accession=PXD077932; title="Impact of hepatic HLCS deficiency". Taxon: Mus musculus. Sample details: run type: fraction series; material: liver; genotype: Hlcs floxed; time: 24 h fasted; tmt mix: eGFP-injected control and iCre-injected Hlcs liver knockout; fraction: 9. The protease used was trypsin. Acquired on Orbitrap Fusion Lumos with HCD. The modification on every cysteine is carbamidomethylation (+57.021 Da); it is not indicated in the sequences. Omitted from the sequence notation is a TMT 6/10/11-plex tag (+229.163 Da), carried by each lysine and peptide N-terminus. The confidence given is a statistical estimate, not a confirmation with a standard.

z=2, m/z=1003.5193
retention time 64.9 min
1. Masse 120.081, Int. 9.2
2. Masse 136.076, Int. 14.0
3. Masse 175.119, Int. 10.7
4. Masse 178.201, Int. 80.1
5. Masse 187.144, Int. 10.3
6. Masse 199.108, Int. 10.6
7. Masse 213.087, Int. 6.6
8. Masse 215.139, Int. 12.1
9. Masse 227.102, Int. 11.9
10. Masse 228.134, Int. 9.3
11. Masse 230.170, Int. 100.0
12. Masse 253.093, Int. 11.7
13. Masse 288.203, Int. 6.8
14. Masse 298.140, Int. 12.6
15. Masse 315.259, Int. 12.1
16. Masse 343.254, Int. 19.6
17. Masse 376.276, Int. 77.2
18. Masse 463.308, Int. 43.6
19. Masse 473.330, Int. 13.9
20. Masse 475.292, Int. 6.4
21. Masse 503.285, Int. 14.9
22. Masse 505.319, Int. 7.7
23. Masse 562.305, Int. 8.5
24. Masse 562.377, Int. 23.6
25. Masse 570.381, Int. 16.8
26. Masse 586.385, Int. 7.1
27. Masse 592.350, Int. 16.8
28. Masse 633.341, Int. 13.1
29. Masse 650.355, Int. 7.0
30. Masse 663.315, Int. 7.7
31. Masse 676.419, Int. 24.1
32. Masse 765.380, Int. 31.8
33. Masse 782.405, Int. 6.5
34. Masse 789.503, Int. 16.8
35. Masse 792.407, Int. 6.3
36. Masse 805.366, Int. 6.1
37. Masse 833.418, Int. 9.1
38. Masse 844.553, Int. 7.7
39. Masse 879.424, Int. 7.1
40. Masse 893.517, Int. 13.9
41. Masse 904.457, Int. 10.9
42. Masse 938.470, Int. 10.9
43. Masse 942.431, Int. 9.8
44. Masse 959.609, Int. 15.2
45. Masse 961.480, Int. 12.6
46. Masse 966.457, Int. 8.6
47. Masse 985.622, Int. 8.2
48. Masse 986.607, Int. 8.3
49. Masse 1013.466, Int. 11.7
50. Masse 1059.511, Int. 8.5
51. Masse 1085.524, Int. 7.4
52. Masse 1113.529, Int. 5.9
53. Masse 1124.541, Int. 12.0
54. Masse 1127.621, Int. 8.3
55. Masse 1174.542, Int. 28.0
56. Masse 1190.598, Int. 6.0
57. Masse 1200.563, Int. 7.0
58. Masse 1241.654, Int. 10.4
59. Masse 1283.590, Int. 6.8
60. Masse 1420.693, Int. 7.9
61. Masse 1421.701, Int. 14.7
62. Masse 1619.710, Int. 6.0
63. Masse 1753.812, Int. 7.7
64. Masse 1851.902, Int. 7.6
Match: LCFDNSFSTISEK - very high, 99%
Bonds covered: 11 of 12
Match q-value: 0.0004
Precursor neutral mass: 2005.024 Da
Residues the ladder does not order: T9-I10
Peak labels:
y1 376.28
y2 505.32
y3 592.35
y6 893.52
y8 1127.62
y9 1241.65
b1 343.25
b2 503.29
b3 650.36
b4 765.38
b5 879.42
b6 966.46
b7 1113.53
b8 1200.56
b9-H2O 1283.59
a1 315.26
a2 475.29
a7 1085.52
imm. F 120.08
cleaved tag 230.17